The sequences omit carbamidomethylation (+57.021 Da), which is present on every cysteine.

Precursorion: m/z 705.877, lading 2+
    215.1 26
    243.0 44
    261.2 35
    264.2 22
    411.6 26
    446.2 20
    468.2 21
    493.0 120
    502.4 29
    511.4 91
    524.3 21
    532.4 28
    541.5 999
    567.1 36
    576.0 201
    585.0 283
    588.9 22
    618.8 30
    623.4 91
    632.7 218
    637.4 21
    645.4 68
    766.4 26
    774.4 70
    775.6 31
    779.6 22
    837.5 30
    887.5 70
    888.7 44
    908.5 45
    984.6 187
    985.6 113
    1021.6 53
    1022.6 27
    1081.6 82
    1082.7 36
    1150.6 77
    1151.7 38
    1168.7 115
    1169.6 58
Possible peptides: {"LESPPIERVELE": 0.99}
Calculated mass: 1409.7402 Da
Cleavages seen: 8 of 11
From protein: Eukaryotic translation initiation factor 3 subunit H (eif3h, Q9UT48)
Location: 12-23
Order not shown by the fragments: L1-E2, R8-V9, L11-E12
Fragment annotation:
    215.1 26 (?)
    243.0 44 (?)
    261.2 35 (y2)
    264.2 22 (?)
    411.6 26 (?)
    446.2 20 (?)
    468.2 21 (?)
    493.0 120 (y8 2+)
    502.4 29 (?)
    511.4 91 (b9 2+)
    524.3 21 (b5)
    532.4 28 (?)
    541.5 999 (y9 2+)
    567.1 36 (?)
    576.0 201 (b10 2+ or y10-H2O 2+)
    585.0 283 (y10 2+)
    588.9 22 (?)
    618.8 30 (?)
    623.4 91 (b11-H2O 2+)
    632.7 218 (?)
    637.4 21 (b6)
    645.4 68 (y5)
    766.4 26 (b7)
    774.4 70 (y6)
    775.6 31 (y6 M+1)
    779.6 22 (?)
    837.5 30 (?)
    887.5 70 (y7)
    888.7 44 (y7 M+1)
    908.5 45 (?)
    984.6 187 (y8)
    985.6 113 (y8 M+1)
    1021.6 53 (b9)
    1022.6 27 (b9 M+1)
    1081.6 82 (y9)
    1082.7 36 (y9 M+1)
    1150.6 77 (?)
    1151.7 38 (?)
    1168.7 115 (y10)
    1169.6 58 (y10 M+1)

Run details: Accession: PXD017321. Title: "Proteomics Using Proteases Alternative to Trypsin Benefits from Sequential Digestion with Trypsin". The sample was obtained from Schizosaccharomyces pombe OY26. Conditions of this sample: strain: oy26; material: whole cell lysate; extract: in-gel digest with GluC. The proteins had been digested by Glu-C. The fragmentation method was CID, and the measurements were made on LTQ Orbitrap Elite. The fragment scans are low resolution (about ±0.5 m/z).